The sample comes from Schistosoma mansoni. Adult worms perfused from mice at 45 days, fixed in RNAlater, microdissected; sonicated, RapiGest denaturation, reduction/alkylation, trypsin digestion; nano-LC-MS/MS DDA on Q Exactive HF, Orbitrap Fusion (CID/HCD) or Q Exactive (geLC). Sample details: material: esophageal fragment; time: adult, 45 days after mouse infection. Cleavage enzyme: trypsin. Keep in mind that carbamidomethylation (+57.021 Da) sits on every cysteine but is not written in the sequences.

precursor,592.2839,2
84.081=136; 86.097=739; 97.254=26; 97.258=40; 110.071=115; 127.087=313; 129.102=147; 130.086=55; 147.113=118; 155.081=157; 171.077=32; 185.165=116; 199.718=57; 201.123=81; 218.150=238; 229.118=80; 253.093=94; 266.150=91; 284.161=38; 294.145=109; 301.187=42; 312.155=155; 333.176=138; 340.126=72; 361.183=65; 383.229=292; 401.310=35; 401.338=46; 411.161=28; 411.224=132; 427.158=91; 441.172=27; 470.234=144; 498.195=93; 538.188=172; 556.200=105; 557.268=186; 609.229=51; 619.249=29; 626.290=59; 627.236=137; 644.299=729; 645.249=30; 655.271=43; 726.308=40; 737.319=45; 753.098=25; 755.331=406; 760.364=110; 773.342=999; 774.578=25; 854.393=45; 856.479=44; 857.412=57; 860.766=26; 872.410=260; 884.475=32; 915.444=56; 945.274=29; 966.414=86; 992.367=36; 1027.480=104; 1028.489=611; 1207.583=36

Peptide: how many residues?
Residues: 11.

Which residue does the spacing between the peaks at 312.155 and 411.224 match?
The match is valine (V): gap 99.069, residue mass 99.068.

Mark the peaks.
773.34 → y7
86.10 → imm. L/I
644.30 → y6
755.33 → y7-H2O
383.23 → a4
872.41 → y8
218.15 → y2
557.27 → y5
312.16 → b3
129.10 → y1-H2O
470.23 → y4
333.18 → y3
84.08 → imm. K-NH3
411.22 → b4
147.11 → y1
110.07 → imm. H
294.15 → b3-H2O
253.09 → internal HD
427.16 → internal SSHD
966.41 → b9
201.12 → y2-NH3
229.12 → internal VE
340.13 → internal SHD
626.29 → y6-H2O
130.09 → y1-NH3
854.39 → y8-H2O
284.16 → a3
171.08 → a2
411.16 → internal SHDA
441.17 → internal ESSH

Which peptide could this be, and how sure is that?
[Gln->pyro-Glu]-QSLVESSHDAK
Reliability: firm
Alternatives: none close

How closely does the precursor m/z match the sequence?
m/z calculated: 592.2831. Resulting error: +1.3 ppm.

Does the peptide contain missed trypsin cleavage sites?
None.

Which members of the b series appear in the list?
b3, b4 and b9.

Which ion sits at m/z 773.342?
The peak at m/z 773.342 belongs to y7, i.e. the last 7 residues (ESSHDAK), charge 1+.